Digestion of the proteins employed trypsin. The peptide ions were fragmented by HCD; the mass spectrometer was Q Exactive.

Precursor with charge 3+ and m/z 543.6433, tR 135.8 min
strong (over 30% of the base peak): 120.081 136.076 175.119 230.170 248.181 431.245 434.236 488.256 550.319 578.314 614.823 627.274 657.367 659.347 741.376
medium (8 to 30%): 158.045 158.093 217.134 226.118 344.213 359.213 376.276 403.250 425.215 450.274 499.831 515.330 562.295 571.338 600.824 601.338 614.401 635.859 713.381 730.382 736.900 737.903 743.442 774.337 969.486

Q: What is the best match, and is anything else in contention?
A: {"(+229.16)-EEIEREVNILR": "99%"}

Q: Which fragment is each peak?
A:
mz,ion
175.12,y1
515.33,y4
614.40,y5
743.44,y6
450.27,y7^2
571.34,y9^2
635.86,y10^2
359.21,b1
488.26,b2
601.34,b3
730.38,b4
614.82,b8^2
158.09,y1-NH3
230.17,cleaved tag